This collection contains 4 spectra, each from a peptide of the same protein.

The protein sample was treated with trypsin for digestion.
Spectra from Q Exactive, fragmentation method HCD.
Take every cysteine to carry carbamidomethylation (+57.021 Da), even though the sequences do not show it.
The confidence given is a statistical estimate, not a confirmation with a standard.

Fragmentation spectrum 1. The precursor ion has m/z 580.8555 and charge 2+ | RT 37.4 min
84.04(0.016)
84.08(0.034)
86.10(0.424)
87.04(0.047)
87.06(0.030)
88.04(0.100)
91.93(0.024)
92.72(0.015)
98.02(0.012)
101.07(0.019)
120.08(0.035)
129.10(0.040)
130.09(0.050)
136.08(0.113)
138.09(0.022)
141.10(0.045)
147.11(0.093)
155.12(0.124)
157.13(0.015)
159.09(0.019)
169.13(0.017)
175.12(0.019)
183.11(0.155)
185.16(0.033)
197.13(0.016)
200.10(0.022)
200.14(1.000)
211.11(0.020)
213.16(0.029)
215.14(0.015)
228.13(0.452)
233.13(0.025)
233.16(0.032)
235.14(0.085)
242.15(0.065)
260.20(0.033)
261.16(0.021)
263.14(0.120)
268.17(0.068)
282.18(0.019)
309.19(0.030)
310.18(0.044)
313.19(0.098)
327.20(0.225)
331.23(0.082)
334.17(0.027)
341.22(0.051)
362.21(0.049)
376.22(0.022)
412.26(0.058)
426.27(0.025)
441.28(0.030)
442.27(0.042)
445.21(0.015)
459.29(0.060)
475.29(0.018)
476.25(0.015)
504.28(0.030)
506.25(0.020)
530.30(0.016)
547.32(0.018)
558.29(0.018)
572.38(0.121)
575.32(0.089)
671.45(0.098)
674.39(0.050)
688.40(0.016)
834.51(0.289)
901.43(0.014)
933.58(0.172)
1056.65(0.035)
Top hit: NLVYVLQAIK, near certain
Assignments: 200.14: a2, 228.13: b2, 86.10: Imm-L/I, 834.51: y7, 327.20: b3, 933.58: y8, 572.38: y5, 263.14: int. VY, 136.08: Imm-Y, 313.19: int. LQA, 671.45: y6, 147.11: y1, 235.14: int. VY-CO, 331.23: y3, 242.15: int. LQ, 459.29: y4, 412.26: int. VLQA, 341.22: int. VLQ, 130.09: y1-NH3, 362.21: int. VYV, 310.18: b3-NH3, 442.27: y4-NH3, 129.10: y1-H2O, 84.08: Imm-K-NH3, 260.20: y2, 185.16: int. LV-CO, 309.19: b3-H2O, 504.28: int. YVLQ, 87.06: a1, 441.28: y4-H2O, 213.16: int. LV, 426.27: int. LQAI, 200.10: int. QA, 376.22: int. LVY, 211.11: b2-NH3, 101.07: Imm-Q, 475.29: int. LVYV, 84.04: Imm-Q-NH3

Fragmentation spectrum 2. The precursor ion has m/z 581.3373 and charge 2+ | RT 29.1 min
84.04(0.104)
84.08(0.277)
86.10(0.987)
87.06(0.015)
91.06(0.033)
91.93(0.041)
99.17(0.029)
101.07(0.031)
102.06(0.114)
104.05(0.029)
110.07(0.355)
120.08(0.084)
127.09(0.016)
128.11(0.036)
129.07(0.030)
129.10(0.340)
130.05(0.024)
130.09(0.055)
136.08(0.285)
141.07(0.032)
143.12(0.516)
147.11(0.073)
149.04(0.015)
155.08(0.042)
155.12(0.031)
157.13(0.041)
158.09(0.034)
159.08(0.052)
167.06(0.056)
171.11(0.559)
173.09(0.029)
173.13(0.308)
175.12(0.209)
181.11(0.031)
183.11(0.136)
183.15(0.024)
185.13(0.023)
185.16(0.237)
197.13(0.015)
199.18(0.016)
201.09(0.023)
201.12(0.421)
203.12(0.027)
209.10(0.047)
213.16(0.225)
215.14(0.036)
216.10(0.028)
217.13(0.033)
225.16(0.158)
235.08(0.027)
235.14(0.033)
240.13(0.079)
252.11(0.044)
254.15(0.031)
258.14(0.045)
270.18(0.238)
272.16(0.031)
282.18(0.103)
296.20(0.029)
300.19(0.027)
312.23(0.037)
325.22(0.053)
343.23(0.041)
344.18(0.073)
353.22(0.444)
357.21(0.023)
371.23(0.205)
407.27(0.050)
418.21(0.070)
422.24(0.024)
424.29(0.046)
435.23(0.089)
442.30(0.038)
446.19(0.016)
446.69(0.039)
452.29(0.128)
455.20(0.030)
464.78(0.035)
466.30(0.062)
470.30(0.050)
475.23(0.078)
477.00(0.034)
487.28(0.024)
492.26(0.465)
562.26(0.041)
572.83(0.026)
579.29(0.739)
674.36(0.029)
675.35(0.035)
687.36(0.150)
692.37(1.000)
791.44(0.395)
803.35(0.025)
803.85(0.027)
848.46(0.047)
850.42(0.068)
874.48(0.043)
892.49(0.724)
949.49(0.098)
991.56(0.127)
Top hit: GLVTVLSGPYR, near certain
Assignments: 692.37: y6, 86.10: Imm-L/I, 579.29: y5, 892.49: y8, 171.11: b2, 143.12: a2, 492.26: y4, 353.22: b4-H2O, 201.12: int. VT, 791.44: y7, 173.13: int. VT-CO, 136.08: Imm-Y, 270.18: b3, 185.16: int. LV-CO, 213.16: int. LV, 175.12: y1, 371.23: b4, 183.11: int. VT-H2O, 452.29: b5-H2O, 991.56: y9, 282.18: int. VTV-H2O, 435.23: y3, 240.13: int. LSG-H2O, 475.23: y4-NH3, 418.21: y3-NH3, 470.30: b5, 258.14: int. LSG, 874.48: y8-H2O, 155.08: int. GP, 343.23: a4, 562.26: y5-NH3, 442.30: a5, 675.35: y6-NH3, 158.09: y1-NH3, 674.36: y6-H2O, 300.19: int. VTV, 487.28: y9-H2O++, 357.21: int. VLSG, 127.09: int. GP-CO

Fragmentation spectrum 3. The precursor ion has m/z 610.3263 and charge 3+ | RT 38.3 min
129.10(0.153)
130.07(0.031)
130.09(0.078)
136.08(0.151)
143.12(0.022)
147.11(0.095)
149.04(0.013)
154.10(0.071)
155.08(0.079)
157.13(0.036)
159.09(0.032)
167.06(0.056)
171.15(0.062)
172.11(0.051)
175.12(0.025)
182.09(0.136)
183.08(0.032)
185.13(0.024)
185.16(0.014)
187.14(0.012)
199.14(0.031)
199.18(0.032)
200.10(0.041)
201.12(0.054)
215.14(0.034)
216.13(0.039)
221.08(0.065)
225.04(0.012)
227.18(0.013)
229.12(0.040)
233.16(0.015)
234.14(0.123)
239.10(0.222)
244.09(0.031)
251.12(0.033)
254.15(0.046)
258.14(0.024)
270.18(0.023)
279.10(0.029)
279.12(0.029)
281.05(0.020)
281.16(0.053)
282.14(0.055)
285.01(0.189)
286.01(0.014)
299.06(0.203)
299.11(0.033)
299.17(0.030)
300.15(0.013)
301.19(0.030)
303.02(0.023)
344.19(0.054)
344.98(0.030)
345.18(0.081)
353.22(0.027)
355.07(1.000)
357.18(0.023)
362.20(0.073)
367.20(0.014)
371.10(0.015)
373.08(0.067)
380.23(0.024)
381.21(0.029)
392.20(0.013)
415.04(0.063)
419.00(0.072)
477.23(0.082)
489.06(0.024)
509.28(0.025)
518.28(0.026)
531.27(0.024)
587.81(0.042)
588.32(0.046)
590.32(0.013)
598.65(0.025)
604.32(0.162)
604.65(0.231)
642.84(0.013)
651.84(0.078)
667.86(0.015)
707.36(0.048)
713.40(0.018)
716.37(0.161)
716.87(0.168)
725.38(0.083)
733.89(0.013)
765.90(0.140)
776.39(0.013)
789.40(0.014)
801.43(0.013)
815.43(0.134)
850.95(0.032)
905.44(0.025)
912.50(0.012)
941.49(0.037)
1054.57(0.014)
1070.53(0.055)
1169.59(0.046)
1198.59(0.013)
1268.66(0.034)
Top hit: QAVVEQLREWIDQSK, near certain
Assignments: 604.65: p-H2O+++ isotope, 716.87: y11++ isotope, 604.32: p-H2O+++, 716.37: y11++, 129.10: y1-H2O, 765.90: y12++, 182.09: b2-H2O, 815.43: y13++, 234.14: y2, 147.11: y1, 725.38: b12-H2O++, 477.23: y4, 345.18: y3-NH3, 651.84: y10++, 130.09: y1-NH3, 362.20: y3, 282.14: b3-NH3, 344.19: y3-H2O, 281.16: b3-H2O, 172.11: a2, 707.36: y11-H2O++, 588.32: y9++ isotope, 587.81: y9++, 200.10: b2, 216.13: y2-H2O, 159.09: Imm-W, 183.08: b2-NH3, 850.95: y14++, 299.17: b3, 381.21: b4-NH3, 518.28: b9-H2O++, 905.44: y7, 509.28: b5-H2O, 380.23: b4-H2O, 531.27: y8++, 357.18: int. VEQ, 270.18: int. AVV, 667.86: b11-H2O++, 789.40: b13-H2O++, 776.39: y6, 642.84: y10-H2O++, 590.32: y5

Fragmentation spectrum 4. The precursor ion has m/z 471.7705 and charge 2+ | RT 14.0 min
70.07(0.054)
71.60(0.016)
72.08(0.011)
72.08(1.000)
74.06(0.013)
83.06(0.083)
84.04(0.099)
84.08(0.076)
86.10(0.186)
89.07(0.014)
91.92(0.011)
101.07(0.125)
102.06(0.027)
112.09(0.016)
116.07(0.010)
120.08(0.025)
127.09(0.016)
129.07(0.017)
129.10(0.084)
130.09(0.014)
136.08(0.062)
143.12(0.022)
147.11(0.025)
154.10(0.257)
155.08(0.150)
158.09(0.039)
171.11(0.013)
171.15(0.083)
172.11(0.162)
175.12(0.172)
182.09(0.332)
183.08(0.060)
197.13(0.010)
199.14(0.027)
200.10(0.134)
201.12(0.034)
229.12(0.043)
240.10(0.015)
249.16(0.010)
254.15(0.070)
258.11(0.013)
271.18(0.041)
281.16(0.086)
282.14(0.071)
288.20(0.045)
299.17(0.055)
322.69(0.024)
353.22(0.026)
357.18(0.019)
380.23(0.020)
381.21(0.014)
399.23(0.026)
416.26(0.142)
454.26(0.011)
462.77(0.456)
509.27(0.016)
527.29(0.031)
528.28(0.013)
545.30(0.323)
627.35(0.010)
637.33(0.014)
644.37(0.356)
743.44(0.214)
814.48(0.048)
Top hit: QAVVEQLR, near certain
Assignments: 72.08: Imm-V, 462.77: p-H2O++, 644.37: y5, 182.09: b2-H2O, 545.30: y4, 743.44: y6, 86.10: Imm-L/I, 175.12: y1, 172.11: a2, 416.26: y3, 200.10: b2, 101.07: a1, 84.04: Imm-E-H2O, 281.16: b3-H2O, 171.15: int. VV-CO, 282.14: b3-NH3, 183.08: b2-NH3, 299.17: b3, 814.48: y7, 288.20: y2, 229.12: int. VE, 271.18: a3, 158.09: y1-NH3, 201.12: int. VE-CO, 527.29: y4-H2O, 199.14: int. VV, 102.06: Imm-E, 399.23: y3-NH3, 322.69: y5++, 143.12: int. AV-CO, 380.23: b4-H2O, 357.18: int. VEQ, 509.27: b5-H2O, 112.09: Imm-R-NH3, 240.10: int. EQ-H2O, 381.21: b4-NH3, 637.33: b6-H2O, 258.11: int. EQ, 171.11: int. AV, 528.28: y4-NH3, 627.35: y5-NH3

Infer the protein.
Large ribosomal subunit protein uL10 (rplJ, B5Y932, Coprothermobacter proteolyticus).

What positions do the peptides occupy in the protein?
QAVVEQLR (9-16), QAVVEQLREWIDQSK (9-23), GLVTVLSGPYR (149-159), NLVYVLQAIK (160-169).

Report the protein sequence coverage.
Sequence coverage is 20% (36 of 176 residues).